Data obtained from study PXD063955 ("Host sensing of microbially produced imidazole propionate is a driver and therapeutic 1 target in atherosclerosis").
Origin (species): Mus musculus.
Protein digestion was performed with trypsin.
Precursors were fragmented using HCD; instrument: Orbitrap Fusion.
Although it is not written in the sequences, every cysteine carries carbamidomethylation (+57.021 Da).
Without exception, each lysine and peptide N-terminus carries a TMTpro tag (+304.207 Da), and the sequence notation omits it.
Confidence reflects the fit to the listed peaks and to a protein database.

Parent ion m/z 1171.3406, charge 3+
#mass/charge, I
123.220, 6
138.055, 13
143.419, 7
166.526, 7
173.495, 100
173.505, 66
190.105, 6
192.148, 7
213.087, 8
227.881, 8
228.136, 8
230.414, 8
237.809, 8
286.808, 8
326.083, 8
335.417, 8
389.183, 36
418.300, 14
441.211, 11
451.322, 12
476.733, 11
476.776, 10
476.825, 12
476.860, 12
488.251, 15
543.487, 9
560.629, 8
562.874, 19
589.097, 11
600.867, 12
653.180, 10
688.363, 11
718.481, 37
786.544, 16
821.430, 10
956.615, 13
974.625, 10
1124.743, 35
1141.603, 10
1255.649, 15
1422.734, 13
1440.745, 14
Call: LIAALSTPSQQVQESVASCLPPLVPAVK
Chance of being right: 60%
Next best: n/a
Peaks accounted for:
418.30	b1+
441.21	int. PSQQ
451.32	y1+
562.87	y8++
718.48	y4+
786.54	b5+
956.62	b7-H2O+
974.63	b7+
1124.74	y8+